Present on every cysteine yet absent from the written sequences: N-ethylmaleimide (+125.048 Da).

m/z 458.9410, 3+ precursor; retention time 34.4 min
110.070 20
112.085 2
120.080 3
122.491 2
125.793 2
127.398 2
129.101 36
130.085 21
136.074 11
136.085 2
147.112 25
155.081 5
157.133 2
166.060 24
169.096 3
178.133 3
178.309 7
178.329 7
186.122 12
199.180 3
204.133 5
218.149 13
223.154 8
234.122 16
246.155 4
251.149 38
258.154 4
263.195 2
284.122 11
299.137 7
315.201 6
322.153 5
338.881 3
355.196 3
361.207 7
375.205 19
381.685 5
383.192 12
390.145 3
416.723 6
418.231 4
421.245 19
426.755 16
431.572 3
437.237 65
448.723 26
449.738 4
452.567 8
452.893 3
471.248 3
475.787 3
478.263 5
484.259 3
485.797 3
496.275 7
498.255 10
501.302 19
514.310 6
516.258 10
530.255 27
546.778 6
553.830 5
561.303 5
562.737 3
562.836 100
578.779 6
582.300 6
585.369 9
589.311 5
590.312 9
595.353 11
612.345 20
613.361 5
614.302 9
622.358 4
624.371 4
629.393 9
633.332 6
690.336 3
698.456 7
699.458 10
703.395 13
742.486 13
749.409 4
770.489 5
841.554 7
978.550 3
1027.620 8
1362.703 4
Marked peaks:
immonium H 110.07
y1-H2O 129.10
y1-NH3 130.09
y1 147.11
a2 223.15
b2 251.15
internal PGE 284.12
y6²⁺ 315.20
internal PGSI 355.20
internal PGEV 383.19
y12³⁺ 421.25
y9²⁺ 485.80
internal PGEVI 496.28
y5 501.30
y10²⁺ 514.31
b5-H2O 516.26
y11-H2O²⁺ 553.83
y11²⁺ 562.84
y12-H2O²⁺ 622.36
internal PGEVIK 624.37
y6 629.39
b6 633.33
y7 742.49
y8 841.55
y10 1027.62
Top hit: IHPGEVIKPGSIK [very high, 99%]
Modifications: none; Chemical formula: C63H107N17O17; Monoisotopic mass: 1373.8031 Da; Matched intensity: 44%; Observed mass: 1373.801 Da; Order not shown by the fragments: P9-I12

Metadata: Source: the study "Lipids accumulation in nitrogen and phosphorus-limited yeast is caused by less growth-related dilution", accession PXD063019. The study covers Yarrowia lipolytica and Rhodotorula toruloides. Conditions of this sample: strain: IFO0880; material: cells; method: label-free data-dependent acquisition, Orbitrap Fusion Lumos. Peptides were produced with trypsin as the protease. The technique used to fragment the peptides was HCD.